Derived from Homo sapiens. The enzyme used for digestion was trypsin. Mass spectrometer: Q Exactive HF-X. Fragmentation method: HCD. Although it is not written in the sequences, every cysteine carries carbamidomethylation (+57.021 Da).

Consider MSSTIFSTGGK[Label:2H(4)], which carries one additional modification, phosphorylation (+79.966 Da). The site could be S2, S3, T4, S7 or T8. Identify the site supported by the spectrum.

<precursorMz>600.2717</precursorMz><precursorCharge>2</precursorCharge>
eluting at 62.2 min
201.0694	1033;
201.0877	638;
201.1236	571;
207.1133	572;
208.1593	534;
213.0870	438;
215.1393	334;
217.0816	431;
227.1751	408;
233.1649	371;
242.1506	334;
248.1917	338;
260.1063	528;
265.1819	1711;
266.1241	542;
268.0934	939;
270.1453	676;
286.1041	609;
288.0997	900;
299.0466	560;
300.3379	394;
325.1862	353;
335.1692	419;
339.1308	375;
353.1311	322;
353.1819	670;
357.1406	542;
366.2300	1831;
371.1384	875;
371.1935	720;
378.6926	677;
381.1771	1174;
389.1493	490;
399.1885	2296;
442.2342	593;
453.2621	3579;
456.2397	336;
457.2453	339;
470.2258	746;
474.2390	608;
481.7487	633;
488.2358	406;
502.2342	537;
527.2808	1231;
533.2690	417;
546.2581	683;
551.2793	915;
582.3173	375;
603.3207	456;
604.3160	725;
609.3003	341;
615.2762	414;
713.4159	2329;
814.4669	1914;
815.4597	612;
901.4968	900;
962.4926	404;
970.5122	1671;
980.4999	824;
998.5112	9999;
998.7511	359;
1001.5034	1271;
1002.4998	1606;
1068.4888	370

S2 fits b_2+ at 299.0466 and y_9+ at 901.4968; the alternative, S3, fails to. A modification at S2 accounts for b_2+ at 299.0466, y_8+ at 814.4669 and y_9+ at 901.4968, whereas one at T4 does not. It is S2, and not S7, that fits y_5+ at 453.2621, y_7+ at 713.4159 and y_8+ at 814.4669. The modification is placed on S2, which gives MS[Phospho]STIFSTGGK[Label:2H(4)].

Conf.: 0.99
Interpreted peaks:
  201.0694 b_2-H3PO4+
  208.1593 y_2+
  265.1819 y_3+
  288.0997 b_3-H3PO4+
  299.0466 b_2+
  366.2300 y_4+
  389.1493 b_4-H3PO4+
  453.2621 y_5+
  502.2342 b_5-H3PO4+
  551.2793 precursor-H3PO4++
  582.3173 y_6-H2O+
  713.4159 y_7+
  814.4669 y_8+
  901.4968 y_9+
  970.5122 y_10-H3PO4+
  1068.4888 y_10+